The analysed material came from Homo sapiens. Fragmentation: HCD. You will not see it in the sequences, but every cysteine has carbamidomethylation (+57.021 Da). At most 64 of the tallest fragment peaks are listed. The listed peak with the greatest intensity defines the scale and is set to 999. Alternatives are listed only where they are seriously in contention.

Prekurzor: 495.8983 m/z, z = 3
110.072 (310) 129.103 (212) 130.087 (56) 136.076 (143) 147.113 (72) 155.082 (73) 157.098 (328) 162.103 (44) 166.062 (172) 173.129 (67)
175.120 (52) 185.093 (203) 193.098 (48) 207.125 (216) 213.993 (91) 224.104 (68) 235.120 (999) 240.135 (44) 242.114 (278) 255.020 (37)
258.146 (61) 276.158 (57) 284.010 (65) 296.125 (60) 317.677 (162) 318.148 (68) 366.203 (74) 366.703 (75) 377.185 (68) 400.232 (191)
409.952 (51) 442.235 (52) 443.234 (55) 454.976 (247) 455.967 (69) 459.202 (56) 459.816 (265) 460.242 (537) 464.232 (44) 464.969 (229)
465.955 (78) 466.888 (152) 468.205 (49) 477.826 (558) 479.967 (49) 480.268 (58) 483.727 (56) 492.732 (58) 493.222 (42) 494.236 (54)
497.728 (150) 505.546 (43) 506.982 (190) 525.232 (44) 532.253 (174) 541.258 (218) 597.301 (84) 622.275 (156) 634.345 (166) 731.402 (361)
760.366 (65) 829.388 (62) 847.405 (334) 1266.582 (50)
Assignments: H immonium = 110.072 | y1-H2O = 129.103 | y1-NH3 = 130.087 | Y immonium = 136.076 | y1 = 147.113 | a2 = 157.098 | b2 = 185.093 | b3-H2O = 224.104 | b3 = 242.114 | y2-H2O = 258.146 | y2 = 276.158 | int(PGY) = 318.148 | y4-H2O = 442.235 | y4 = 460.242 | y12+++ = 466.888 | y8-H2O++ = 483.727 | y8++ = 492.732 | y9-H2O++ = 532.253 | y9++ = 541.258 | y5 = 597.301 | int(PHSYH) = 622.275 | y6 = 760.366 | y7-H2O = 829.388 | y7 = 847.405
Likeliest peptide: SPGYPHSYHPSEK - very strong, 99%
PTMs: none
Molecular formula: C67H92N18O21
Explained intensity: 41%
Bonds covered: 11 of 12
Protein: Neuropilin-1 (NRP1, O14786)
Species: Homo sapiens
Order not shown by the fragments: P10-S11